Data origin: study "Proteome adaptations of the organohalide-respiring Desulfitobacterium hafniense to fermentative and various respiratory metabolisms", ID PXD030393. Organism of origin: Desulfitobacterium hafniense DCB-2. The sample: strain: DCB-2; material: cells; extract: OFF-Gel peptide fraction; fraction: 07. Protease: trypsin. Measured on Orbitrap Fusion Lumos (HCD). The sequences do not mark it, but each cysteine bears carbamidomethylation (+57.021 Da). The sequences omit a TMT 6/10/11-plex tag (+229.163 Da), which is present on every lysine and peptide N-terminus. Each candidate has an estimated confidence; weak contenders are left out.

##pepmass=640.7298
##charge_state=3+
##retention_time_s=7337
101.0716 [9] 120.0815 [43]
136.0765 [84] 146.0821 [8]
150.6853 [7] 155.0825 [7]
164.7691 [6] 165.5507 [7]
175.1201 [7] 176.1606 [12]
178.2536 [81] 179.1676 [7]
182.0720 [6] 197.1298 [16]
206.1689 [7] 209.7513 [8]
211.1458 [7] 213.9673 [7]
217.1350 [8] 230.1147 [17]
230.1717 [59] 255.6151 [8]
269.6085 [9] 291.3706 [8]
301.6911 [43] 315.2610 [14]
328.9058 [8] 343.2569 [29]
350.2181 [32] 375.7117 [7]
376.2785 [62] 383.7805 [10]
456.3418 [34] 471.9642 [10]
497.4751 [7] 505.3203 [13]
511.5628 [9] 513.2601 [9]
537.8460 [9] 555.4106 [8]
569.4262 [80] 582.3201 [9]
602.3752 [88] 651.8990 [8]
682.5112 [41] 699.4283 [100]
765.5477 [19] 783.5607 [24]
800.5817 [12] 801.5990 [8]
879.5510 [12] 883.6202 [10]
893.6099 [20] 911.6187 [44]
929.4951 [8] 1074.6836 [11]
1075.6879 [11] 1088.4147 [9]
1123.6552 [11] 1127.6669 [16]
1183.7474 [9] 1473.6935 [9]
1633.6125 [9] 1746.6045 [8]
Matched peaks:
  376.2785 y1 +K
  505.3203 y2 +E
  602.3752 y3 +P
  301.6911 y3++
  699.4283 y4 +P
  350.2181 y4++
  343.2569 b1 +I
  456.3418 b2 +L
  569.4262 b3 +L
  682.5112 b4 +L
  783.5607 b5 +T
  911.6187 b6 +Q
  1074.6836 b7 +Y
  765.5477 b5-H2O
  893.6099 b6-H2O
  315.2610 a1
  883.6202 a6
  230.1147 internal TQ
  101.0716 immonium Q
  120.0815 immonium F
  136.0765 immonium Y
  230.1717 intact tag
  1075.6879 b7 13C
Candidate peptides:
- ILLLTQYFPPEK (prob. 0.99)
Monoisotopic mass: 1919.1538 Da
Mass error: +7.2 ppm
Cleavages seen: 11 of 11
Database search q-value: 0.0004
Organism: Desulfitobacterium hafniense
Precursor neutral mass: 1919.168 Da
Residues the ladder does not order: none